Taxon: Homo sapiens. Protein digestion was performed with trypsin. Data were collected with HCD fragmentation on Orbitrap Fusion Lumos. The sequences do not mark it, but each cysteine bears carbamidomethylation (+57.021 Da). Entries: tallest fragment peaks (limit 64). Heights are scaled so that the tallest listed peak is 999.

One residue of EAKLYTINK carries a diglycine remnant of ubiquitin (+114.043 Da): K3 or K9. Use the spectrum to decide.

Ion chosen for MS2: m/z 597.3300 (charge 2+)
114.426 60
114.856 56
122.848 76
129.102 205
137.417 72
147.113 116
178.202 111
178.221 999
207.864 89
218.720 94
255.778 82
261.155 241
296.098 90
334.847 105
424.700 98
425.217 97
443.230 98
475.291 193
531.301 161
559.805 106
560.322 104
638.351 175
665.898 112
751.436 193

With the modification on K3 there is a fit to y4 at 475.291, y5 at 638.351 and y6 at 751.436; with it on K9 there is not. Modified at K3: EAK[+114.0429]LYTINK.

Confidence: confident
Fragment ions: 129.10 y1-H2O; 147.11 y1; 261.16 y2; 425.22 b3-H2O; 443.23 b3; 475.29 y4; 638.35 y5; 751.44 y6